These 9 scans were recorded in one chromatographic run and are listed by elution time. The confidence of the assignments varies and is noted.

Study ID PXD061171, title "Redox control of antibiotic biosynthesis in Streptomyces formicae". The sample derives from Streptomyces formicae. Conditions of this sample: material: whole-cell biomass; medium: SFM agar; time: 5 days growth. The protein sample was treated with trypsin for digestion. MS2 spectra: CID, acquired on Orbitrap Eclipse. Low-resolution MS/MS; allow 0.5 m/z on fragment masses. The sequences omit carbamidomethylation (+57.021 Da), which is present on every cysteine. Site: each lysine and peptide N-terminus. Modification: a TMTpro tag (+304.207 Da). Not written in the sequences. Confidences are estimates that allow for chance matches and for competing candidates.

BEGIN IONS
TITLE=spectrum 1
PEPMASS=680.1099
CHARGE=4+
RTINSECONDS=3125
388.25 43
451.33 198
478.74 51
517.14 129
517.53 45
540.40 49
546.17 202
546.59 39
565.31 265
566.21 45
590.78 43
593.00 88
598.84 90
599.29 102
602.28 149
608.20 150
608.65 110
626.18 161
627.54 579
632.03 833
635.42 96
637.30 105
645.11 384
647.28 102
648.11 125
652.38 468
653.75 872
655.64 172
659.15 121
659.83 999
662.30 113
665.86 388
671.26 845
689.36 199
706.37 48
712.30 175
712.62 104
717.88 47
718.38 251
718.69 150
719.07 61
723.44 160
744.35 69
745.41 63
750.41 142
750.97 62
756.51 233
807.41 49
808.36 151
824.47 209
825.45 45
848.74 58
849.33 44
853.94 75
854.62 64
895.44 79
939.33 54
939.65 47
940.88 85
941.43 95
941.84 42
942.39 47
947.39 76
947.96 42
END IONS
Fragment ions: 451.33 -> y(1); 565.31 -> y(2); 566.21 -> y(2) M+1; 632.03 -> b(11)+++; 652.38 -> y(3); 665.86 -> b(12)+++; 706.37 -> y(4)-NH3; 717.88 -> b(7)++; 718.69 -> b(14)+++ or y(14)+++; 723.44 -> y(4); 807.41 -> y(5)-NH3; 808.36 -> b(4); 824.47 -> y(5); 825.45 -> y(5) M+1; 895.44 -> y(6)
Match: CVEDGKHDSWATASNK
Posterior probability: 99%
Runners-up: none close
Calculated monoisotopic mass: 2716.4060 Da
Protein match: Putative membrane protein (KY5_2011c, A0A291Q5N9)
Observed mass: 2716.410 Da

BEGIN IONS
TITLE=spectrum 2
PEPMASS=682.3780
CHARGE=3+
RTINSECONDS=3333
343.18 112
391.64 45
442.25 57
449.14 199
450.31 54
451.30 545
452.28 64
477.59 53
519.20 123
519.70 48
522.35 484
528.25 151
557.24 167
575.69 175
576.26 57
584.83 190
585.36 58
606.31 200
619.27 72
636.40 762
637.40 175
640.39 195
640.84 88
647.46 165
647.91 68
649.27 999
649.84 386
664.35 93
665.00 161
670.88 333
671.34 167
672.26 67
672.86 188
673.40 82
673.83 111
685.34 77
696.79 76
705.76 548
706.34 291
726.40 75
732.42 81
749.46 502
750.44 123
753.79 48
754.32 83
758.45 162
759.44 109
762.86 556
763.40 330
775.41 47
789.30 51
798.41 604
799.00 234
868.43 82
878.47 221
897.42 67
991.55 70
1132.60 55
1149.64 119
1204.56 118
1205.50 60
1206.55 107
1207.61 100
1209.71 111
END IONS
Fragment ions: 343.18 -> b(3)++; 391.64 -> b(4)++; 442.25 -> b(1); 451.30 -> y(1); 452.28 -> y(1) M+1; 519.20 -> b(7)-NH3++ or b(7)-H2O++; 522.35 -> y(2); 528.25 -> b(7)++; 557.24 -> b(2); 619.27 -> y(3)-NH3; 636.40 -> y(3); 637.40 -> y(3) M+1; 649.27 -> b(9)++; 685.34 -> b(3); 705.76 -> b(10)++; 732.42 -> y(4)-NH3; 749.46 -> y(4); 750.44 -> y(4) M+1; 762.86 -> b(11)++; 868.43 -> a(5); 878.47 -> y(5); 991.55 -> y(6); 1132.60 -> y(8)-NH3; 1149.64 -> y(8)
Match: HDQPNGTLELNAK
Posterior probability: 99%
Runners-up: none close
Calculated monoisotopic mass: 2044.1198 Da
Protein match: TldE/PmbA family protein, Actinobacterial subgroup (KY5_1722, A0A291Q4N7)
Observed mass: 2044.112 Da

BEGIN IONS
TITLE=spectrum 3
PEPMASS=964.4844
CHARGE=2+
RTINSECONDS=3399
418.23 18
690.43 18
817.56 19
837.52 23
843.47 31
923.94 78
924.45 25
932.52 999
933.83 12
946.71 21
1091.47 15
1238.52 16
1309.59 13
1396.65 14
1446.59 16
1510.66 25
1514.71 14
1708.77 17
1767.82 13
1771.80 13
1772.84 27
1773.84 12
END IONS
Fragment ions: 690.43 -> b(4); 837.52 -> b(5); 924.45 -> b(6); 1309.59 -> y(12); 1396.65 -> y(13); 1510.66 -> y(14); 1514.71 -> b(11)
Match: LNSAFSNQM(ox)NSPAAR
Posterior probability: 90%
Runners-up: none close
Calculated monoisotopic mass: 1926.9542 Da
Protein match: DUF676 domain-containing protein (KY5_3666, A0A291QB45)
Observed mass: 1926.954 Da

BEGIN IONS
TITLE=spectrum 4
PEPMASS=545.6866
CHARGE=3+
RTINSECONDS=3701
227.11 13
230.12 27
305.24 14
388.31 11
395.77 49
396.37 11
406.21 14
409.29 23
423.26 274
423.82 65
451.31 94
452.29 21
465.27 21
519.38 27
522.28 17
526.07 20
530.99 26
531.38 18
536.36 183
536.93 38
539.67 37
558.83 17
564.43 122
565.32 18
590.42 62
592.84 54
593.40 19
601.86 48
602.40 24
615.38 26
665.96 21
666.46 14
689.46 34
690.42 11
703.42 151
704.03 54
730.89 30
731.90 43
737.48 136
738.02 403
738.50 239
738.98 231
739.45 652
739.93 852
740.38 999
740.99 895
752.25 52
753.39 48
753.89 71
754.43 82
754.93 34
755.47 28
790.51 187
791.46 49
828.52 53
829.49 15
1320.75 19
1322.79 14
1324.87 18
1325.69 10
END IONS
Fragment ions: 395.77 -> y(4)++; 423.26 -> b(5)++; 451.31 -> y(1); 452.29 -> y(1) M+1; 519.38 -> b(2); 536.36 -> b(7)++; 564.43 -> y(2); 565.32 -> y(2) M+1; 590.42 -> b(3); 592.84 -> b(8)++; 615.38 -> y(8)++; 689.46 -> b(4); 690.42 -> b(4) M+1; 790.51 -> y(4); 791.46 -> y(4) M+1; 828.52 -> b(5)-NH3; 829.49 -> b(5)-NH3 M+1
Match: TLAVRPEIK
Posterior probability: 90%
Runners-up: none close
Calculated monoisotopic mass: 1634.0376 Da
Protein match: Aldehyde dehydrogenase, PaaZ (KY5_4116c, A0A291QCD0)
Observed mass: 1634.038 Da

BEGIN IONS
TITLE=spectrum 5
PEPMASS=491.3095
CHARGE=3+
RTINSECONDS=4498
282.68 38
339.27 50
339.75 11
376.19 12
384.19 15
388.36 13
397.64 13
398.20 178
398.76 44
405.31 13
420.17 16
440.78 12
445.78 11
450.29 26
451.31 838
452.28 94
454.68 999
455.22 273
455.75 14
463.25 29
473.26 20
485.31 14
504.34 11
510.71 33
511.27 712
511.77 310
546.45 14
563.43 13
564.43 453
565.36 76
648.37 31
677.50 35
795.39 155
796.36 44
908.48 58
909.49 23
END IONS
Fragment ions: 282.68 -> y(2)++; 339.27 -> y(3)++; 398.20 -> b(6)++; 451.31 -> y(1); 452.28 -> y(1) M+1; 454.68 -> b(7)++; 504.34 -> b(3); 511.27 -> b(8)++; 564.43 -> y(2); 565.36 -> y(2) M+1; 648.37 -> b(5); 677.50 -> y(3); 795.39 -> b(6); 796.36 -> b(6) M+1; 908.48 -> b(7); 909.49 -> b(7) M+1
Match: AGASGFLLK
Posterior probability: 65%
Runners-up: AGASGFLIK [30%]
These differ only by I and L, which have the same mass.
Observed mass: 1470.907 Da

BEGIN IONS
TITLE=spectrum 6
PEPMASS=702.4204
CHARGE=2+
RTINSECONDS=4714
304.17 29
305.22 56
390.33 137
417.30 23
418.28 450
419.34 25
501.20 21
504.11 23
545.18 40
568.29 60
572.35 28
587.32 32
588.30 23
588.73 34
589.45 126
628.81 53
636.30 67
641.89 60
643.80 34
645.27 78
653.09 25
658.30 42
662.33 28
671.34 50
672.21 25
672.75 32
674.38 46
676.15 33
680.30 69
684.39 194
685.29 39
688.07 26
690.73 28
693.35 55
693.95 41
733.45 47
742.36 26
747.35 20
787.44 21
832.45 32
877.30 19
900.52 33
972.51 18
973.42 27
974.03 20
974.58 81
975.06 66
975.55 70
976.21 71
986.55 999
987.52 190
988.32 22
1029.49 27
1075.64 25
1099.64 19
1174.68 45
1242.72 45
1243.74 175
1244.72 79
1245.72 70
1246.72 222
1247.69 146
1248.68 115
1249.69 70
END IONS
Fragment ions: 390.33 -> a(1); 418.28 -> b(1); 419.34 -> b(1) M+1; 501.20 -> y(5); 572.35 -> y(6); 662.33 -> b(3); 671.34 -> y(7); 672.21 -> y(7) M+1; 733.45 -> b(4); 742.36 -> y(8); 832.45 -> b(5); 974.58 -> b(7); 986.55 -> y(10); 987.52 -> y(10) M+1; 1075.64 -> b(8)
Match: LPFAVAATGPR
Posterior probability: 99%
Runners-up: none close
Calculated monoisotopic mass: 1402.8257 Da
Observed mass: 1402.826 Da

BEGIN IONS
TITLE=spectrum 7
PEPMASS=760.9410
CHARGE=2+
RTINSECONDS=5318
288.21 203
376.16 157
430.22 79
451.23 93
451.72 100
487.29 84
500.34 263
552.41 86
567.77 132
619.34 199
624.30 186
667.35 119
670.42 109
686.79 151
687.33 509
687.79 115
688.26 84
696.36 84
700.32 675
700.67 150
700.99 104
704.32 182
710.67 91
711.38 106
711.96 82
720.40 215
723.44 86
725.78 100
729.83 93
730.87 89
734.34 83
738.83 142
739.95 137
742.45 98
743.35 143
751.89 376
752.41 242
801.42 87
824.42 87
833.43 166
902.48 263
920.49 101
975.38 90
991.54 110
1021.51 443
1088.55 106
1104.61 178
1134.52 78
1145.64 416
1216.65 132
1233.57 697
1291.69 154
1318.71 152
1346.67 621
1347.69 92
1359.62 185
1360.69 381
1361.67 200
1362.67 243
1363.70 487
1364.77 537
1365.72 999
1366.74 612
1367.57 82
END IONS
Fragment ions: 288.21 -> y(2); 376.16 -> b(1); 451.72 -> y(8)++; 619.34 -> b(3); 670.42 -> y(6)-H2O; 720.40 -> b(4); 751.89 -> parent-H2O++; 801.42 -> y(7); 833.43 -> b(5); 902.48 -> y(8); 920.49 -> b(6); 991.54 -> b(7); 1088.55 -> y(9); 1104.61 -> b(8); 1145.64 -> y(10); 1233.57 -> b(9); 1318.71 -> a(10); 1346.67 -> b(10); 1347.69 -> b(10) M+1
Match: AGWTISALELR
Posterior probability: 99%
Runners-up: none close
Calculated monoisotopic mass: 1519.8683 Da
Protein match: Nucleoside diphosphate kinase (ndk, A0A291Q8J3)
Observed mass: 1519.867 Da

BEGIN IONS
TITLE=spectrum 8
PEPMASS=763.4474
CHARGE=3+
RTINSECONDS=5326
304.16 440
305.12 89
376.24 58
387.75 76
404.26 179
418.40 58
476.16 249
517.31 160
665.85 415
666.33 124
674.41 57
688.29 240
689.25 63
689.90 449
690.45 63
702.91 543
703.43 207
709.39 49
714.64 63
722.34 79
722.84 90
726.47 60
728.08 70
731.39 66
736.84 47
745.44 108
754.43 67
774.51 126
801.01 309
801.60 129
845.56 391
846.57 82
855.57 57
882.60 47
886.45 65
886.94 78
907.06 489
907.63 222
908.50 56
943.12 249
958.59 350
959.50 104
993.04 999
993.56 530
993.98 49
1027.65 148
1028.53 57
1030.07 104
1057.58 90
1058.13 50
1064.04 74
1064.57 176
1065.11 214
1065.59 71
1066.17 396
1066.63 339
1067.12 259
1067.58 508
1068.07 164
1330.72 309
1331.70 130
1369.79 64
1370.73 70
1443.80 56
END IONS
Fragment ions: 304.16 -> y(2); 376.24 -> a(1); 387.75 -> b(4)++; 404.26 -> b(1); 476.16 -> y(4); 517.31 -> b(2); 665.85 -> y(9)++; 688.29 -> y(6); 689.25 -> y(6) M+1; 703.43 -> b(3); 722.84 -> y(10)++; 774.51 -> b(4); 801.01 -> b(9)++; 845.56 -> b(5); 846.57 -> b(5) M+1; 886.94 -> y(13)++; 907.06 -> b(11)++; 943.12 -> y(14)++; 958.59 -> b(6); 959.50 -> b(6) M+1; 993.04 -> b(13)++; 1027.65 -> a(7); 1057.58 -> b(14)++; 1330.72 -> y(9); 1331.70 -> y(9) M+1; 1443.80 -> y(10)
Match: VIWAALPLKPDGDER
Posterior probability: 99%
Runners-up: none close
Calculated monoisotopic mass: 2287.3185 Da
Protein match: Histidine kinase/HSP90-like ATPase domain-containing protein (KY5_7120, A0A291QKP2)
Observed mass: 2287.320 Da

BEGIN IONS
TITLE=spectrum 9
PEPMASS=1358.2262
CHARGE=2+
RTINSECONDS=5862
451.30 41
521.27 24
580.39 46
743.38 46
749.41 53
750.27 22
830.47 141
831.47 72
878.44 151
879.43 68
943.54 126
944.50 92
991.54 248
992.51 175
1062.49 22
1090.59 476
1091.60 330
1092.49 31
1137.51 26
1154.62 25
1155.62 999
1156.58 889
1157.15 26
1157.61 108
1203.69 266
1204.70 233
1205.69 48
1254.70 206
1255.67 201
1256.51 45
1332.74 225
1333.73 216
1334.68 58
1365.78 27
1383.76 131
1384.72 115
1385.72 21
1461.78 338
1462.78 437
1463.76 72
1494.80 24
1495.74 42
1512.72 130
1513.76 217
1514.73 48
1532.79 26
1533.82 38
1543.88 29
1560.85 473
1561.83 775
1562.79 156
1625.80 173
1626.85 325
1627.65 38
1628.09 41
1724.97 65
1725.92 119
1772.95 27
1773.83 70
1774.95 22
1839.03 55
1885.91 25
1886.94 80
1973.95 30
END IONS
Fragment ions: 451.30 -> y(1); 521.27 -> b(2); 580.39 -> y(2); 743.38 -> y(3); 749.41 -> b(4); 750.27 -> b(4) M+1; 830.47 -> y(4); 831.47 -> y(4) M+1; 878.44 -> b(5); 879.43 -> b(5) M+1; 943.54 -> y(5); 944.50 -> y(5) M+1; 991.54 -> b(6); 992.51 -> b(6) M+1; 1062.49 -> a(7); 1090.59 -> b(7); 1091.60 -> b(7) M+1; 1155.62 -> y(7); 1156.58 -> y(7) M+1; 1203.69 -> b(8); 1204.70 -> b(8) M+1; 1254.70 -> y(8); 1255.67 -> y(8) M+1; 1332.74 -> b(9); 1333.73 -> b(9) M+1; 1365.78 -> y(9)-H2O; 1383.76 -> y(9); 1384.72 -> y(9) M+1; 1461.78 -> b(10); 1494.80 -> y(10)-H2O; 1495.74 -> y(10)-NH3; 1512.72 -> y(10); 1532.79 -> a(11); 1560.85 -> b(11); 1625.80 -> y(11); 1724.97 -> y(12); 1772.95 -> b(13); 1885.91 -> b(14)
Match: SEVEELVLEEVPDISYEK
Posterior probability: 99%
Runners-up: none close
Calculated monoisotopic mass: 2714.4399 Da
Protein match: AAA ATPase forming ring-shaped complexes (arc, A0A291Q4L0)
Observed mass: 2714.438 Da